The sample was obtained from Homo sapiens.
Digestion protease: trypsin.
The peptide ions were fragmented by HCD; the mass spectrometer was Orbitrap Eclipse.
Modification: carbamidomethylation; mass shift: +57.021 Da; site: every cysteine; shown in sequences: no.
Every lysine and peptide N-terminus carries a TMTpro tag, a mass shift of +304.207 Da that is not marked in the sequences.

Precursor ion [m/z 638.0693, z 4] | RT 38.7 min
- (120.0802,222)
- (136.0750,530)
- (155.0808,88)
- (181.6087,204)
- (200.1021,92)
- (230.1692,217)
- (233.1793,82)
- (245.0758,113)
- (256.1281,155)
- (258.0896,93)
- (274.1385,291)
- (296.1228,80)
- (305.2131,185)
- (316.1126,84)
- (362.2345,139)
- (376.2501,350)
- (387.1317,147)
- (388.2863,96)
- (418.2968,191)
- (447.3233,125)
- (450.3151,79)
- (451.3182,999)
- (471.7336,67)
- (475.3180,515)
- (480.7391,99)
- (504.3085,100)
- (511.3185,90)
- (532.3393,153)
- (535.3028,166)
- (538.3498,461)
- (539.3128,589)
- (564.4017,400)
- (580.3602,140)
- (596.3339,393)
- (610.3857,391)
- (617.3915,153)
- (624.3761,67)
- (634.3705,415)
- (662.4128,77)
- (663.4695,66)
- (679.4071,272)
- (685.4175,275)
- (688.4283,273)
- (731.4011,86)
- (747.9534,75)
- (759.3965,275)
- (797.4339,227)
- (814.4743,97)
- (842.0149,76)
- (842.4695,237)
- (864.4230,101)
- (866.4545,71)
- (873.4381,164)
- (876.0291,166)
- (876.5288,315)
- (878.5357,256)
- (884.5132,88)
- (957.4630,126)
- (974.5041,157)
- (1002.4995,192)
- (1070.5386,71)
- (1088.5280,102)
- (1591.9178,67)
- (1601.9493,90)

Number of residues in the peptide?
17 amino acid residues.

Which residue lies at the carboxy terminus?
Lysine, K.

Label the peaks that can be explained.
F immonium at 120.0802 | Y immonium at 136.0750 | intact tag at 305.2131 | int. DEA at 316.1126 | b1 at 376.2501 | y1 at 451.3182 | a2 at 511.3185 | y2 at 538.3498 | b2 at 539.3128 | b3 at 596.3339 | y3 at 685.4175 | a4 at 731.4011 | b4 at 759.3965 | b5 at 873.4381 | y5 at 884.5132 | b7 at 1088.5280

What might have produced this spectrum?
AYGYNSQYDEAVAQFSK [0.90]

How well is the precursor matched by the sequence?
The theoretical m/z is 638.0756, which gives an error of -9.8 ppm.

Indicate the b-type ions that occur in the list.
b1, b2, b3, b4, b5 and b7.

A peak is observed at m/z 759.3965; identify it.
The annotation at m/z 759.3965 is b4, which stands for the first 4 residues (AYGY), charge 1+.

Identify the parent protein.
Nuclear autoantigenic sperm protein (NASP, P49321), residues 593 to 609.